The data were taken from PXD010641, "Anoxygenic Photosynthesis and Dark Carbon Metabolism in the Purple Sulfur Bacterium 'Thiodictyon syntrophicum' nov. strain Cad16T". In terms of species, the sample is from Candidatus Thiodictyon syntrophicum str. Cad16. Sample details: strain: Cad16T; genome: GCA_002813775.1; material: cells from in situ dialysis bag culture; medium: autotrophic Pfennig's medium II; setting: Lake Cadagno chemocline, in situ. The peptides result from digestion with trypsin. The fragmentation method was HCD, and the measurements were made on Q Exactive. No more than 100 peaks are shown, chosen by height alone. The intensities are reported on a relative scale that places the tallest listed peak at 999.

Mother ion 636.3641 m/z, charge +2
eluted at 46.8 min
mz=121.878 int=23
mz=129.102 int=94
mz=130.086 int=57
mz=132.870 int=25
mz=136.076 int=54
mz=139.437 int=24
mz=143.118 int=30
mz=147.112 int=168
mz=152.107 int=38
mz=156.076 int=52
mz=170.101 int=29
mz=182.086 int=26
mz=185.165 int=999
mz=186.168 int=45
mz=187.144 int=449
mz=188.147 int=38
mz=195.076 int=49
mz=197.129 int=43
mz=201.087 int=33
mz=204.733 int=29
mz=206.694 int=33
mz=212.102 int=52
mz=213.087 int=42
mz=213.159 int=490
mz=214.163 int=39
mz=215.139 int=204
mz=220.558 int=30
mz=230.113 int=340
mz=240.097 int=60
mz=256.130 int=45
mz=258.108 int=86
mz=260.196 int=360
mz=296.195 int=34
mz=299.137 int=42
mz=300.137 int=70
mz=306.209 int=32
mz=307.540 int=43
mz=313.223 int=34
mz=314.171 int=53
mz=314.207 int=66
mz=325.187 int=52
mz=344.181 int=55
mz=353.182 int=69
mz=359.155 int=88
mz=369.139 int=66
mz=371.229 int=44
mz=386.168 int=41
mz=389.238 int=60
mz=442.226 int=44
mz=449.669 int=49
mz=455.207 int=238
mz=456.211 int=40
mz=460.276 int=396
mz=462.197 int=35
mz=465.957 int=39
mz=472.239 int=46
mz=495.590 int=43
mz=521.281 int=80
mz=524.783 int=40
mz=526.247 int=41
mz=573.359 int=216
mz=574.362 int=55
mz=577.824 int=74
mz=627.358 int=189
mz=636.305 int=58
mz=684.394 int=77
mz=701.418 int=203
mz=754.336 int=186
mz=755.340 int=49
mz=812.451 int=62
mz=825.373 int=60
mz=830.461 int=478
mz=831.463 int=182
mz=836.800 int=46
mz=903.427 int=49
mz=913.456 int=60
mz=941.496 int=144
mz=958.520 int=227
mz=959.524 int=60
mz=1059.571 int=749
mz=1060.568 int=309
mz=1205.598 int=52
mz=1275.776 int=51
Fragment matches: y1 +K (147.112); y2 +L (260.196); y3 +E (389.238); y4 +A (460.276); y5 +I (573.359); y6 +Q (701.418); y7 +E (830.461); y8 +Q (958.520); y9 +T (1059.571); b2 +VL (213.159); b3 +T (314.207); b7 (812.451); y1-H2O (129.102); y1-NH3 (130.086); y3-H2O (371.229); y6-NH3 (684.394); y8-NH3 (941.496); y9-H2O++ (521.281); y10-H2O++ (577.824); b3-H2O (296.195); a2 (185.165); parent-H2O++ (627.358); internal LT-CO (187.144); internal LT-H2O (197.129); internal AE (201.087); internal TQ-H2O (212.102); internal LT (215.139); internal TQ (230.113); internal QE-H2O (240.097); internal QE (258.108); internal IAE (314.171); internal TQE (359.155); internal QEQ (386.168); internal EQIA (442.226); internal LTQE (472.239); a2 isotope (186.168); internal LT-CO isotope (188.147); b2 isotope (214.163); y5 isotope (574.362); y7 isotope (831.463); y8 isotope (959.524); y9 isotope (1060.568)
Ranked matches: {"VLTQEQIAELK": 0.99}
PTMs: none
Precursor error: +0.3 ppm
Share of listed intensity explained: 78%
Protein match: Magnesium-protoporphyrin IX monomethyl ester anaerobic oxidative cyclase (THSYN_31385, A0A2K8UIS9)